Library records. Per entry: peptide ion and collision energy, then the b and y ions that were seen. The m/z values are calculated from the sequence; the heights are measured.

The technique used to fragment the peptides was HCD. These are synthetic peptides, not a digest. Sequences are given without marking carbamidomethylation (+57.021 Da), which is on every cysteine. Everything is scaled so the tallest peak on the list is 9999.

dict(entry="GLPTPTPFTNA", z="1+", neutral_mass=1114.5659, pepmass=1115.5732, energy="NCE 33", peaks=[(549.267, 9999, "y5"), (747.367, 3601, "y7"), (171.113, 1800, "b2"), (305.146, 1500, "y3"), (369.213, 1400, "b4"), (567.314, 1300, "b6"), (945.468, 900, "y9"), (650.314, 700, "y6"), (268.166, 600, "b3"), (848.415, 500, "y8"), (452.214, 400, "y4")])

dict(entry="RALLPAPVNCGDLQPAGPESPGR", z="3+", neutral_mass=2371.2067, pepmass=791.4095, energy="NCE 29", peaks=[(867.432, 9999, "y9"), (622.404, 3601, "b6"), (434.220, 2900, "y9^2"), (454.314, 2800, "b4"), (699.342, 1999, "y7"), (818.525, 1200, "b8"), (1264.647, 1200, "b12"), (642.321, 1100, "y6"), (1505.789, 1100, "b14"), (329.193, 1000, "y3"), (770.379, 800, "y8"), (932.568, 800, "b9"), (995.490, 800, "y10"), (416.225, 700, "y4"), (632.827, 700, "b12^2"), (753.398, 600, "b14^2"), (1377.731, 500, "b13"), (341.230, 400, "b3"), (546.803, 400, "b10^2"), (689.369, 400, "b13^2"), (321.664, 300, "y6^2"), (1108.575, 300, "y11"), (360.232, 200, "b7^2"), (1092.598, 200, "b10"), (1149.620, 200, "b11"), (1280.623, 200, "y13"), (350.175, 100, "y7^2"), (551.366, 100, "b5"), (801.925, 100, "b15^2"), (875.912, 100, "y17^2"), (959.957, 100, "y19^2"), (1223.601, 100, "y12")])

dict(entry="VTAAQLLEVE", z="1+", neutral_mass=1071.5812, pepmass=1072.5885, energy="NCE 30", peaks=[(584.340, 9999, "b6"), (471.256, 7900, "b5"), (973.520, 5898, "y9"), (697.424, 4299, "b7"), (343.198, 3798, "b4"), (272.160, 2600, "b3"), (826.467, 2500, "b8"), (201.123, 2199, "b2")])

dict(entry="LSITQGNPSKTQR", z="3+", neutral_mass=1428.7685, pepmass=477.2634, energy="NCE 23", peaks=[(558.791, 9999, "y10^2"), (615.333, 9398, "y11^2"), (658.849, 8998, "y12^2"), (508.268, 2300, "y9^2"), (201.123, 2199, "b2"), (444.238, 1700, "y8^2"), (358.706, 500, "y6^2"), (716.405, 500, "y6"), (415.255, 300, "b4"), (887.469, 300, "y8"), (404.225, 200, "y3")])

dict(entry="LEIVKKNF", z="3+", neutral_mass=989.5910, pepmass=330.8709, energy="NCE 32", peaks=[(536.319, 9999, "y4"), (408.224, 9501, "y3"), (635.388, 6201, "y5"), (243.134, 5600, "b2"), (166.086, 5400, "y1"), (280.129, 2600, "y2"), (318.197, 1899, "y5^2"), (374.739, 1899, "y6^2")])

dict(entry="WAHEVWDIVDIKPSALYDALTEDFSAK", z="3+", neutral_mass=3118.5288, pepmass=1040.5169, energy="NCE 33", peaks=[(524.225, 9999, "b4"), (623.294, 9877, "b5"), (395.183, 9154, "b3"), (1627.785, 6747, "y15"), (924.400, 6142, "b7"), (797.368, 5663, "y7"), (452.250, 5541, "y4"), (981.489, 5058, "y9"), (1251.579, 4938, "b10"), (1037.484, 4699, "b8"), (1259.579, 4458, "y11"), (567.277, 4096, "y5"), (1096.516, 3855, "y10"), (305.182, 3132, "y3"), (809.373, 3132, "b6"), (910.452, 3132, "y8"), (147.113, 3012, "y1"), (1042.033, 2529, "y19^2"), (218.150, 2409, "y2"), (1364.663, 2289, "b11"), (696.320, 1927, "y6"), (878.444, 1806, "y16^2"), (1372.663, 1806, "y12"), (1136.552, 1566, "b9"), (1443.700, 1566, "y13"), (1530.732, 1326, "y14"), (626.293, 1205, "b10^2"), (814.396, 1205, "y15^2"), (312.150, 1084, "b5^2"), (462.704, 964, "b7^2"), (630.293, 964, "y11^2"), (1755.880, 964, "y16")])

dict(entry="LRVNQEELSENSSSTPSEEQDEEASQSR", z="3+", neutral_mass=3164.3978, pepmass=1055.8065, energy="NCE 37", peaks=[(1491.619, 9999, "y13"), (869.448, 8398, "b7"), (806.364, 6201, "y7"), (548.279, 5400, "y5"), (982.532, 5200, "b8"), (921.391, 4899, "y8"), (477.242, 3999, "y4"), (677.321, 3798, "y6"), (1178.492, 3701, "y10"), (1198.606, 3701, "b10"), (1049.449, 3501, "y9"), (740.405, 3200, "b6"), (1394.567, 2500, "y12"), (1069.564, 2400, "b9"), (746.313, 2199, "y13^2"), (262.151, 1999, "y2"), (1307.535, 1600, "y11"), (1312.649, 1600, "b11"), (611.362, 1500, "b5"), (175.119, 1400, "y1"), (390.210, 1400, "y3"), (483.304, 1200, "b4"), (270.192, 1000, "b2"), (435.227, 900, "b7^2"), (700.344, 900, "b12^2"), (1674.793, 800, "b15"), (1679.699, 800, "y15"), (1486.713, 700, "b13"), (1399.681, 600, "b12"), (1573.745, 500, "b14"), (1592.667, 500, "y14"), (369.261, 400, "b3"), (370.706, 400, "b6^2"), (491.769, 400, "b8^2"), (535.285, 300, "b9^2"), (656.828, 200, "b11^2"), (796.837, 200, "y14^2"), (1309.570, 200, "b23^2"), (1766.731, 200, "y16"), (599.807, 100, "b10^2")])

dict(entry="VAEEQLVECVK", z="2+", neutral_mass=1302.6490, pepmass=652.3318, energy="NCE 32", peaks=[(634.323, 9999, "y5"), (171.113, 9398, "b2"), (535.254, 8798, "y4"), (747.407, 7997, "y6"), (1004.508, 5400, "y8"), (1133.551, 5200, "y9"), (875.466, 4499, "y7"), (406.212, 4199, "y3"), (300.155, 3200, "b3"), (1204.588, 2900, "y10"), (147.113, 1999, "y1"), (670.341, 1200, "b6"), (246.181, 1100, "y2"), (429.198, 900, "b4"), (557.257, 900, "b5"), (438.236, 200, "y7^2"), (502.758, 200, "y8^2"), (567.279, 200, "y9^2"), (602.798, 200, "y10^2"), (769.409, 200, "b7"), (1058.482, 200, "b9")])

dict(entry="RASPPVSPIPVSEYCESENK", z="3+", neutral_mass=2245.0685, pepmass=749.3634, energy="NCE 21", peaks=[(671.285, 9999, "y11^2"), (905.520, 5497, "b9"), (1341.563, 3601, "y11"), (396.722, 3100, "b8^2"), (695.383, 2199, "b7"), (453.264, 1200, "b9^2"), (1145.442, 1100, "y9"), (776.353, 1000, "y13^2"), (501.790, 800, "b10^2"), (608.352, 800, "b6"), (929.367, 800, "y7"), (551.324, 500, "b11^2"), (740.893, 500, "b14^2"), (766.304, 500, "y6"), (819.869, 400, "y14^2"), (1058.410, 400, "y8"), (261.156, 300, "y2"), (348.195, 300, "b7^2"), (477.230, 300, "y4"), (659.362, 300, "b13^2"), (1244.510, 300, "y10"), (573.224, 200, "y9^2"), (594.840, 200, "b12^2"), (606.273, 200, "y5"), (885.430, 200, "b16^2"), (928.946, 200, "b17^2"), (1101.641, 200, "b11"), (147.113, 100, "y1"), (390.198, 100, "y3")])

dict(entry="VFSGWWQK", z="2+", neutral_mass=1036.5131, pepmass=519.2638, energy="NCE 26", peaks=[(791.383, 9999, "y6"), (247.144, 2400, "b2"), (938.452, 2199, "y7"), (704.352, 1200, "y5"), (461.251, 700, "y3"), (147.113, 400, "y1"), (275.171, 400, "y2"), (469.730, 400, "y7^2"), (334.176, 300, "b3"), (647.330, 300, "y4"), (396.195, 100, "y6^2")])